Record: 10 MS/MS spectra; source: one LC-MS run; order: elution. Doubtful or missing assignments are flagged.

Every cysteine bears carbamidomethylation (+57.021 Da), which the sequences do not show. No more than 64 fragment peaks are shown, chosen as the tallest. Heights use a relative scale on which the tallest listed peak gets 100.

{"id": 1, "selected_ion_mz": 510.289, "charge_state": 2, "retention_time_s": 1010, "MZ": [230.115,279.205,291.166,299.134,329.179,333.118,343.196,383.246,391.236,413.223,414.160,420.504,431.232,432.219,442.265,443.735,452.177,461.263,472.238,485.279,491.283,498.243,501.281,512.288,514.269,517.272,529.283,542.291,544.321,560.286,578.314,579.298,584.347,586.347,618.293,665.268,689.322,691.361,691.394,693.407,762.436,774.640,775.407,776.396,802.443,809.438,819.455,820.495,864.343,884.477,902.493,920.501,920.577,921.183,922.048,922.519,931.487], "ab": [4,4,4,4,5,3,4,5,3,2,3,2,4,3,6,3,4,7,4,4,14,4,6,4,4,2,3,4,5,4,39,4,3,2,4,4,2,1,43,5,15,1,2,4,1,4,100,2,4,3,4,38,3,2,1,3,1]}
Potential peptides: {"VTGAISTVGSK": 0.99}
Chemical formula: C43H78N12O16
Calculated mass: 1018.5659 Da
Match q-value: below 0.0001
Labelled peaks: 819.455: y9; 691.394: y7; 578.314: y6; 920.501: y10; 762.436: y8; 491.283: y5; 442.265: b5; 501.281: parent-H2O(2+); 329.179: b4; 343.196: internal TGAI; 902.493: y10-H2O; 230.115: internal TGA; 291.166: y3

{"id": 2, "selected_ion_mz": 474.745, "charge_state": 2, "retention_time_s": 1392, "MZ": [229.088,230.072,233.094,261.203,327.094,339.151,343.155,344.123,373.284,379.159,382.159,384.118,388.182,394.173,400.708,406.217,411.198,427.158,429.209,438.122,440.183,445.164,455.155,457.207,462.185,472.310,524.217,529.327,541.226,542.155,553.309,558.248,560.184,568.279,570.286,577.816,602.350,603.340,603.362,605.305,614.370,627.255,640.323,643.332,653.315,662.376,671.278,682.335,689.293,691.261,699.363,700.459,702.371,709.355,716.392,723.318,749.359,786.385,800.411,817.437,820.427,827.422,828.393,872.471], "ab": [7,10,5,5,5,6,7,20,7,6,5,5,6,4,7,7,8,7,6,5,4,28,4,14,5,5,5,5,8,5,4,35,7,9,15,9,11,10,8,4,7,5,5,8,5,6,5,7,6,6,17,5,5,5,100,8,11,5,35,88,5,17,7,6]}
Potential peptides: {"MTNNDILK": 0.99}
Chemical formula: C39H69N11O14S
Calculated mass: 947.4746 Da
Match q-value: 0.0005
Labelled peaks: 716.392: y6; 817.437: y7; 800.411: y7-NH3; 445.164: internal TNND; 699.363: y6-NH3; 457.207: internal NNDI; 602.350: y5; 400.708: y7-NH3(2+); 373.284: y3; 689.293: b6; 233.094: b2; 671.278: b6-H2O

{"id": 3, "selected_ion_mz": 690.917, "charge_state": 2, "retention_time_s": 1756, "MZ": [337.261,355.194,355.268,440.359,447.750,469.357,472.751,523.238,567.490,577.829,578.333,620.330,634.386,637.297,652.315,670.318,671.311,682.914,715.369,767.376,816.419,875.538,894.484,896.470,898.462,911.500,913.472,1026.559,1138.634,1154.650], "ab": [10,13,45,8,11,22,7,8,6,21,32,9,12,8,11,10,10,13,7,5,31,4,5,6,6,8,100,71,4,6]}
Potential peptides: {"ILKIPTNQTQPK": 0.90}
Chemical formula: C62H109N17O18
Calculated mass: 1379.8136 Da
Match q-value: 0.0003
Labelled peaks: 913.472: y8; 1026.559: y9; 355.268: b3; 816.419: y7; 577.829: y10(2+); 355.194: y3-NH3; 337.261: b3-H2O; 670.318: internal PTNQTQ; 715.369: y6; 1154.650: y10

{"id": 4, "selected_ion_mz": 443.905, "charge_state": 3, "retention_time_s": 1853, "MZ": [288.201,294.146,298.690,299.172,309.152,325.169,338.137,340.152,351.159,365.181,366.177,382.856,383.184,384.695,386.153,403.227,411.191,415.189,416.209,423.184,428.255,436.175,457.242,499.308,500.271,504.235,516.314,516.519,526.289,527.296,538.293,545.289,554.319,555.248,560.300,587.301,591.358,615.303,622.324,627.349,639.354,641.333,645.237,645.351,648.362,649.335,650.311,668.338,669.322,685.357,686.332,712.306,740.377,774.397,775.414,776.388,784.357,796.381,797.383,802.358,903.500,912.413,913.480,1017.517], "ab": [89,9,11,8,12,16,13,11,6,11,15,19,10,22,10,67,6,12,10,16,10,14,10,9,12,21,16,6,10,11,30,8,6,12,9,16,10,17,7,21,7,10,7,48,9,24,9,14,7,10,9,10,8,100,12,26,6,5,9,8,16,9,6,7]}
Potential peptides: {"QLADKEEIDIR": 0.99}
Chemical formula: C56H96N16O21
Calculated mass: 1328.6936 Da
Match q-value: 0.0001
Labelled peaks: 774.397: y6; 288.201: y2; 403.227: y3; 645.351: y5; 538.293: b5-H2O; 627.349: y5-H2O; 516.314: y4; 500.271: internal KEEI; 685.357: b6; 1017.517: y8; 411.191: b4-NH3; 796.381: b7-H2O

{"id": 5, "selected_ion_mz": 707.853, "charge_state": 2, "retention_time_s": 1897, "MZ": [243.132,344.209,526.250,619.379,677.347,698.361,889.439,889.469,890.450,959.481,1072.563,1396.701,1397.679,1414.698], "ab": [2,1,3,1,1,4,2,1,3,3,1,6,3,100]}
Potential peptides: {"RVSFGVQDYSEK": 0.60}
Labelled peaks: 1414.698: parent; 526.250: y4; 889.439: b8

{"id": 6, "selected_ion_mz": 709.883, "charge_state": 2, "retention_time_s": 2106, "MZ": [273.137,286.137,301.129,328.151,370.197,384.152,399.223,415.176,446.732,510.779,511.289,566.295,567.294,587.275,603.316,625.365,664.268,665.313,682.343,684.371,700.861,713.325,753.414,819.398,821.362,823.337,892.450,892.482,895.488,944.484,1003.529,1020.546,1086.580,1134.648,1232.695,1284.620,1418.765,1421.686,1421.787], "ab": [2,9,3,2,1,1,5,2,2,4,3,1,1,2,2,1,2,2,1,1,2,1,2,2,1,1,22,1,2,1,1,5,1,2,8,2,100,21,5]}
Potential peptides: {"GEVLKPETINYR": 0.90}
Chemical formula: C63H103N17O20
Calculated mass: 1417.7565 Da
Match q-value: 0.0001
Labelled peaks: 1418.765: parent; 892.450: y7; 286.137: b3; 1232.695: y10; 1020.546: y8; 399.223: b4; 510.779: y8(2+); 328.151: internal PET; 753.414: b7; 446.732: y7(2+); 1003.529: y8-NH3

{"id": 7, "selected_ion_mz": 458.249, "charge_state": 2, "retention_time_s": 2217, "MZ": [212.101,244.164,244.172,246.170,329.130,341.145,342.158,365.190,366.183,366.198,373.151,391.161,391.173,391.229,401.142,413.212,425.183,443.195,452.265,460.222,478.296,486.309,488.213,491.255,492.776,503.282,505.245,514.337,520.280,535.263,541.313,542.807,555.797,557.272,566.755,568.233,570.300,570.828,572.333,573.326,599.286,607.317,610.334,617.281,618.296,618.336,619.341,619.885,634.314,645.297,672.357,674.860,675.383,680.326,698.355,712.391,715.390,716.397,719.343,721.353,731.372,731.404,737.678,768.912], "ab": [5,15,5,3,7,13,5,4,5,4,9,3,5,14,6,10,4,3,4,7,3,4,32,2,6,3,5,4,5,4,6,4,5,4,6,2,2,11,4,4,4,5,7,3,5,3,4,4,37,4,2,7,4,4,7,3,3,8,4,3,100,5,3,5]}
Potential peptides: {"ALPNEFPK": 0.99}
Chemical formula: C43H66N10O12
Calculated mass: 914.4862 Da
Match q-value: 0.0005
Labelled peaks: 731.372: y6; 634.314: y5; 488.213: internal PNEF; 244.164: y2; 391.229: y3; 341.145: internal PNE; 373.151: internal NEF-H2O; 520.280: y4; 366.183: y6(2+); 391.161: internal NEF; 617.281: y5-NH3

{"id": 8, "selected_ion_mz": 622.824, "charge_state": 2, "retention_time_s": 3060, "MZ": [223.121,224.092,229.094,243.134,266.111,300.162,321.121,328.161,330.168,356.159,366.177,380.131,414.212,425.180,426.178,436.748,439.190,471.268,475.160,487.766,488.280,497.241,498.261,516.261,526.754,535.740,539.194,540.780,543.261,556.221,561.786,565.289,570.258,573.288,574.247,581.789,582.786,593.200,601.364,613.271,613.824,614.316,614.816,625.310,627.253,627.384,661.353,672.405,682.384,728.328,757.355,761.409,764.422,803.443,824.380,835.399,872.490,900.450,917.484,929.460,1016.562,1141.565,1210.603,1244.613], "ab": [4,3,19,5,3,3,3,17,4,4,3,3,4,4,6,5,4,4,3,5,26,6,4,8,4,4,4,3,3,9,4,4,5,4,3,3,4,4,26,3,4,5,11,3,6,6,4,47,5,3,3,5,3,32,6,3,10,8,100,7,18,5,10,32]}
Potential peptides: {"NNVNMAIEIAR": 0.99}
Chemical formula: C51H89N17O17S
Calculated mass: 1243.6343 Da
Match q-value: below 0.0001
Labelled peaks: 917.484: y8; 672.405: y6; 803.443: y7; 601.364: y5; 488.280: y4; 229.094: b2; 1016.562: y9; 328.161: b3; 556.221: b5-NH3; 900.450: y8-NH3; 627.253: b6-NH3; 243.134: internal IE; 614.316: parent-NH3(2+); 425.180: b4-NH3; 613.824: parent-H2O(2+); 300.162: a3; 757.355: b7

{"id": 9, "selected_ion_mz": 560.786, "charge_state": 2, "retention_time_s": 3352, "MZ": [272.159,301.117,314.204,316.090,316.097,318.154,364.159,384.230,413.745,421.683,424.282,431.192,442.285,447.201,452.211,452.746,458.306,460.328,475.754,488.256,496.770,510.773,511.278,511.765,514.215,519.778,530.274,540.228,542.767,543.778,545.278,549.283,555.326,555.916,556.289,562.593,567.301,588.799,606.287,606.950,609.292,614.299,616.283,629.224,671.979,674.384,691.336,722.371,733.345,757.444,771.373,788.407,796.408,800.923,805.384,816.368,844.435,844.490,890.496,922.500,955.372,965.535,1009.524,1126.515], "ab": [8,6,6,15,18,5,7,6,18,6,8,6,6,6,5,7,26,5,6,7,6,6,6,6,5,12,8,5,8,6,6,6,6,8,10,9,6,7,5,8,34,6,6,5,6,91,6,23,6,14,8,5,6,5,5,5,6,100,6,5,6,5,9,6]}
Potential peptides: {"EM(ox)GLTDGLIR": 0.90}
Chemical formula: C46H81N13O17S
Calculated mass: 1119.5594 Da
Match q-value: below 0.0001
Labelled peaks: 844.490: y8; 674.384: y6; 458.306: y4; 316.097: b3-H2O; 413.745: y8-H2O(2+); 272.159: internal GLT; 555.326: y5-H2O

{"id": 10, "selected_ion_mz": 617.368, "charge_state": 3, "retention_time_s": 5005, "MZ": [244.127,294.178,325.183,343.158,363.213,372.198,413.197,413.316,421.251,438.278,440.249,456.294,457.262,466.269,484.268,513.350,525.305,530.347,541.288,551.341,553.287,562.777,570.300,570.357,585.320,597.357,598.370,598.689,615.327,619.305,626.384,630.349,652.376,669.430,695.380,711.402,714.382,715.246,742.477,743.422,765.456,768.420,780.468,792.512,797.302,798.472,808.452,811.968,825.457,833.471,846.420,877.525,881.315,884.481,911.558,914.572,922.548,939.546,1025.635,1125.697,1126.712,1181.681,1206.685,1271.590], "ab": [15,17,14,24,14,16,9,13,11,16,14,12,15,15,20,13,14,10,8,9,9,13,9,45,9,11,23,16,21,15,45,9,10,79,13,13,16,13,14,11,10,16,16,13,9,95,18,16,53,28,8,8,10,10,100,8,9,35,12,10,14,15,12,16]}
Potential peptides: {"IAEGILQTLIEVGPGIVK": 0.90}
Chemical formula: C85H148N20O25
Calculated mass: 1849.0925 Da
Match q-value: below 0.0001
Labelled peaks: 911.558: y9; 798.472: y8; 669.430: y7; 570.357: y6; 939.546: b9; 484.268: b5; 808.452: b8-H2O; 780.468: y8-H2O; 1181.681: b11; 457.262: internal TLIE; 466.269: b5-H2O; 513.350: y5; 597.357: b6; 1125.697: y11

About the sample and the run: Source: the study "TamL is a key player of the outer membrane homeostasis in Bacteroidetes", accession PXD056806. Taxon: Flavobacterium johnsoniae. Peptides were produced with trypsin as the protease. Source instrument: timsTOF Pro.